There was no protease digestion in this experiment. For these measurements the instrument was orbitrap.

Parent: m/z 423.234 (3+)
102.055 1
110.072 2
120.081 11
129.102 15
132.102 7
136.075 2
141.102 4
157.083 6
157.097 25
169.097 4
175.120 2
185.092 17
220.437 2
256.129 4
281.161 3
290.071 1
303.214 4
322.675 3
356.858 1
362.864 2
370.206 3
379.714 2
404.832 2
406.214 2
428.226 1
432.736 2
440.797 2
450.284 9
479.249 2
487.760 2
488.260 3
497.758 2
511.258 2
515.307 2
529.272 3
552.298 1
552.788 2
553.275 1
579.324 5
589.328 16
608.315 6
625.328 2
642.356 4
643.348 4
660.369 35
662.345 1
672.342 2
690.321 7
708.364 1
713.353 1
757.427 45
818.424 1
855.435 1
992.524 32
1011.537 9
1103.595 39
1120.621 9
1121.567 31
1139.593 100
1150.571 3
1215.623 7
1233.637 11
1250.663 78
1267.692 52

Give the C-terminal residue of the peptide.
That is phenylalanine (F).

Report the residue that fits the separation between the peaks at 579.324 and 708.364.
For a gap of 129.040, the match is glutamate (E), with residue mass 129.043.

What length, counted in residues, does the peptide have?
9 residues in total.

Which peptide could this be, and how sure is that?
KQRFEEKRF
Posterior probability: 0.99

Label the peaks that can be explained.
450.284 -> y3, 579.324 -> y4, 708.364 -> y5, 855.435 -> y6, 428.226 -> y6 2+, 1011.537 -> y7, 1139.593 -> y8, 818.424 -> b6, 281.161 -> y4-H2O 2+, 497.758 -> y7-NH3 2+, 1121.567 -> y8-H2O, 120.081 -> b2-H2O 2+, 672.342 -> b5-NH3, 1267.692 -> precursor, 102.055 -> immonium E
Another precursor seems to contribute: SPAGKNGTL/2 at m/z 422.73, with 132.102 -> y1, 185.092 -> b2, 256.129 -> b3, 589.328 -> y6, 660.369 -> y7, 713.353 -> b8